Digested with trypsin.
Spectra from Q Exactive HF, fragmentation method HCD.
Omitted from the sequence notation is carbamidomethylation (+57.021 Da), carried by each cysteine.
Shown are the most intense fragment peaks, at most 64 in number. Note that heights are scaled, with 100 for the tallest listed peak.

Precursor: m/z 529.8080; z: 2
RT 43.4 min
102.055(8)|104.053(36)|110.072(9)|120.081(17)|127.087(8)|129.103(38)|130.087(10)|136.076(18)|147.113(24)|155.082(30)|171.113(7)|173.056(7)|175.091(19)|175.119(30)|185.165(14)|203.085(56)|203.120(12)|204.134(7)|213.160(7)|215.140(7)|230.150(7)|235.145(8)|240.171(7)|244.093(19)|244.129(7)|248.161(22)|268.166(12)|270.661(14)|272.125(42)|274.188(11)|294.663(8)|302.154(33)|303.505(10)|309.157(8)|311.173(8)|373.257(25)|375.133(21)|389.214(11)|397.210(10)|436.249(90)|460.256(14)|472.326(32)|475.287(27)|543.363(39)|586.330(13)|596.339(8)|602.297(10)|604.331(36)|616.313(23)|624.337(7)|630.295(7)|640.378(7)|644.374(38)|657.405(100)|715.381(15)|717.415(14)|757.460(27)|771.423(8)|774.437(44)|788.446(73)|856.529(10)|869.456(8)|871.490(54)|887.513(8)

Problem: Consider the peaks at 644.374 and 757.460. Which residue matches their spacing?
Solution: Between the peaks lies a gap of 113.086, matching leucine or isoleucine (L/I), for which the residue mass is 113.084.

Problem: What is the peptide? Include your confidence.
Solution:
* MAVILAAGQGK - high

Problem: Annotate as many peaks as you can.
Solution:
147.113: y1
204.134: y2
389.214: y4
460.256: y5
644.374: y7
757.460: y8
856.529: y9
203.085: b2
302.154: b3
129.103: y1-H2O
130.087: y1-NH3
175.091: a2
104.053: imm M

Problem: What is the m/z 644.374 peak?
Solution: The signal at m/z 644.374 is annotated y7: the last 7 residues (LAAGQGK), charge 1+.